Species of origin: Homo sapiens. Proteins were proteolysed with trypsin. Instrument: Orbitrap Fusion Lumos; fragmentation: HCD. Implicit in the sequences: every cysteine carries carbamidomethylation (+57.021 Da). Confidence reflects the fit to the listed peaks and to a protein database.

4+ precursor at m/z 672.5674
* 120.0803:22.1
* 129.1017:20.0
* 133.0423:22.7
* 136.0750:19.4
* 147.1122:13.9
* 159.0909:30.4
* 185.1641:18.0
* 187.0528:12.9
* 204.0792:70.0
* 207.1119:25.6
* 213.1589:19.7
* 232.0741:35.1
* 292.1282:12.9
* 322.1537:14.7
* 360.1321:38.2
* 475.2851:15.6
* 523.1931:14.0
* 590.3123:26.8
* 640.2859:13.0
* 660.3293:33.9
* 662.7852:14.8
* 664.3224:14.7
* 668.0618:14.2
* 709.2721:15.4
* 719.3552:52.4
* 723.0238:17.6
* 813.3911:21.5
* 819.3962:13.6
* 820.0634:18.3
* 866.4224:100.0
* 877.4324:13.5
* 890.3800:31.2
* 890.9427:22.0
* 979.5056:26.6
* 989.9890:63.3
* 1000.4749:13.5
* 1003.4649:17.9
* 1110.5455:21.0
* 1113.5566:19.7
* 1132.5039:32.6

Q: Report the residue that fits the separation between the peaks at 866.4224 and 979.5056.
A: Delta = 113.0832; match: leucine or isoleucine (L/I) (residue mass 113.0841).

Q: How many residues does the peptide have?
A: It contains 21 residues.

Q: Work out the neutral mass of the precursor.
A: 2686.240 Da, where the mass equals 4 times (m/z − 1.00728).

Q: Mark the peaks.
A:
ion	m/z
y(1)+ +K	147.1122
y(4)+ +TNL	475.2851
y(5)+ +D	590.3123
y(6)+ +E	719.3552
y(7)+ +F	866.4224
y(8)+ +I	979.5056
y(9)+ +M	1110.5455
y(13)++	813.3911
y(14)++ +K	877.4324
y(16)++ +PQ	989.9890
y(16)+++	660.3293
y(19)+++ +QYW	819.3962
b(2)+ +CA	232.0741
b(3)+ +Q	360.1321
b(4)+ +Y	523.1931
b(5)+ +W	709.2721
y(1)-H2O+	129.1017
a(1)+	133.0423
a(2)+	204.0792
p-H2O++++	668.0618
int. QY	292.1282
imm F	120.0803
imm Y	136.0750
imm W	159.0909

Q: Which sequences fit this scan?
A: CAQYWPQKEEKEMIFEDTNLK (99%)

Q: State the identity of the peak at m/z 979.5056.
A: The ion y(8)+ gives the peak at m/z 979.5056; it corresponds to the last 8 residues (IFEDTNLK), charge 1+.